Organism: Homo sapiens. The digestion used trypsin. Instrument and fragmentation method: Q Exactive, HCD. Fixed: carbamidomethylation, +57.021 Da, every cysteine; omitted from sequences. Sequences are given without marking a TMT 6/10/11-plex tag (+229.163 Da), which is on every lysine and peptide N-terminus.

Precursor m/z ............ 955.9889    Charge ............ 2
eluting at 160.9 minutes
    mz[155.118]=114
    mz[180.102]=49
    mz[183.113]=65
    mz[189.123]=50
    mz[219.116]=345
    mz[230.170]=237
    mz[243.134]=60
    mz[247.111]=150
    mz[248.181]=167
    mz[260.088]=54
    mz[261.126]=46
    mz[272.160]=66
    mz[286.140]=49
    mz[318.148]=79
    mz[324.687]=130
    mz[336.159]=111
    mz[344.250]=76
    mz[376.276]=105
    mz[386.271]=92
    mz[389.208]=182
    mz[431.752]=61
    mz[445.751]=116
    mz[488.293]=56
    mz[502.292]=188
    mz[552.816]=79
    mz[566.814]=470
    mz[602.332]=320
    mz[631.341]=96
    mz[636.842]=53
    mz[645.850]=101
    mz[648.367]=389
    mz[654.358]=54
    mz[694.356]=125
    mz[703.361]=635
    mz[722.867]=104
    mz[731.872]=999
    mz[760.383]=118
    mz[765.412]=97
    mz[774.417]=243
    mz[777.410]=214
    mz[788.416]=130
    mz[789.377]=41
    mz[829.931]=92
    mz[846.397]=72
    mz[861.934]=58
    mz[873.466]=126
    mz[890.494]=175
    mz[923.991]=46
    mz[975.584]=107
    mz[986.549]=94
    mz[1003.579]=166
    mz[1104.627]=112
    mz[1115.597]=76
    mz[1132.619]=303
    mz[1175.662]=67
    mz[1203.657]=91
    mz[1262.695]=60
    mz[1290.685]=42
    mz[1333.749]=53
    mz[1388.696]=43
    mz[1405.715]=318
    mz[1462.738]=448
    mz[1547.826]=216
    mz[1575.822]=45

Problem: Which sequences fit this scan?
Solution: RFDEILEASDGIM[+15.9949]VA
Estimated confidence: confident
Competing matches: none in contention

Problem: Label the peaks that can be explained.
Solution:
y2+ 189.12
internal M[+15.9949]V-CO 219.12
cleaved tag 230.17
internal EI 243.13
internal M[+15.9949]V 247.11
internal SDG 260.09
internal IM[+15.9949] 261.13
y3-CH4SO+ 272.16
internal DGI 286.14
y3-H2O+ 318.15
y3+ 336.16
b1+ 386.27
b7++ 566.81
b8++ 602.33
b3-NH3+ 631.34
b9-H2O++ 636.84
b9++ 645.85
b3+ 648.37
b10-H2O++ 694.36
b10++ 703.36
b11-H2O++ 722.87
b11++ 731.87
b4-NH3+ 760.38
b4+ 777.41
b12++ 788.42
b13++ 861.93
b5-NH3+ 873.47
b5+ 890.49
p-CH4SO++ 923.99
a6+ 975.58
b6-NH3+ 986.55
b6+ 1003.58
a7+ 1104.63
b7-NH3+ 1115.60
b7+ 1132.62
a8+ 1175.66
b8+ 1203.66
a9+ 1262.70
b9+ 1290.69
b10-NH3+ 1388.70
b10+ 1405.72
b11+ 1462.74
a12+ 1547.83
b12+ 1575.82

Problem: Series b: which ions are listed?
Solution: b1, b3, b4, b5, b6, b7, b8, b9, b10, b11, b12 and b13.

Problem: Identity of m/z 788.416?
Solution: The ion observed at m/z 788.416 is b12++. It represents the first 12 residues (RFDEILEASDGI), charge 2+.

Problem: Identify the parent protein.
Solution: Pyruvate kinase PKM (PKM, P14618), residues 279 to 293.